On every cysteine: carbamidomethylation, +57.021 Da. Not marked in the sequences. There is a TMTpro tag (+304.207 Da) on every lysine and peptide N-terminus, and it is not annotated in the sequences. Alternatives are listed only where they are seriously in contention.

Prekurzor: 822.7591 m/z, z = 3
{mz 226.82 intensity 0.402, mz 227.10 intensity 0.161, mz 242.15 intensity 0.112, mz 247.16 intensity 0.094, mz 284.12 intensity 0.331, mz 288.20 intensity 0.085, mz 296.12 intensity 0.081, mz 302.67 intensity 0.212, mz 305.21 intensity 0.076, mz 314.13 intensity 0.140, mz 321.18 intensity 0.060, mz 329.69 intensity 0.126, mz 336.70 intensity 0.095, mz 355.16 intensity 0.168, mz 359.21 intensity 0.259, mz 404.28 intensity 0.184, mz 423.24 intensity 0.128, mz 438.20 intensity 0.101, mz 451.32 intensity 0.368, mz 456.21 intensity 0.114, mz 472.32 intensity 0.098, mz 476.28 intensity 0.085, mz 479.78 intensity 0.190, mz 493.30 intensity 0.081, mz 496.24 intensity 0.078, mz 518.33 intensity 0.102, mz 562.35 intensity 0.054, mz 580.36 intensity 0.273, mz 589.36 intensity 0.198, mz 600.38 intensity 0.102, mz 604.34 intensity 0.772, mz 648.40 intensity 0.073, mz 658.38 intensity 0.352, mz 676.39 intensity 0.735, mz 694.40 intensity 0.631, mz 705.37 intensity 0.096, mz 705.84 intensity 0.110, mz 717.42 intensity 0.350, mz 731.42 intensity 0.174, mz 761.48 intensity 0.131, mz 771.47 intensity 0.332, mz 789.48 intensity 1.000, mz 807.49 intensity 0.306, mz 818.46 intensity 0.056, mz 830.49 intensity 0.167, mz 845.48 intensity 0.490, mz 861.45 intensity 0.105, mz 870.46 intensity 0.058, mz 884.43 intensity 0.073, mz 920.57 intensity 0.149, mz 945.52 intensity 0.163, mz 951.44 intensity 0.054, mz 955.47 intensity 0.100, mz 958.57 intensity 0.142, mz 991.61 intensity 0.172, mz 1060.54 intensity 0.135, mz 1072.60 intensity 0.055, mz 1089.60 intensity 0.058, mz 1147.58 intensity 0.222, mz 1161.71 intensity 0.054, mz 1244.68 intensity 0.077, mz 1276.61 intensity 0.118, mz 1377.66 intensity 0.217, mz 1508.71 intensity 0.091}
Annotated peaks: 288.20 (y2) | 472.32 (y4) | 600.38 (y5) | 731.42 (y6) | 830.49 (y7) | 945.52 (y8) | 1060.54 (y9) | 1147.58 (y10) | 1276.61 (y11) | 1377.66 (y12) | 1508.71 (y13) | 476.28 (b2) | 604.34 (b3) | 717.42 (b4) | 845.48 (b5) | 958.57 (b6) | 1089.60 (b7) | 305.21 (tag ion)
Peptide call: GNQLQLMTESDDVMQALIR
Posterior probability: 99%
Mods: only the fixed ones
Molecular formula: C97[13C]7H177N27[15N]2O35S2
Theoretical neutral mass: 2465.2579 Da
Share of listed intensity explained: 29%
Neutral mass: 2465.255 Da
Residues the ladder does not order: G1-N2, A16-L17, I18-R19

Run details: Protease: trypsin. The experiment used Orbitrap Fusion Lumos as its mass spectrometer.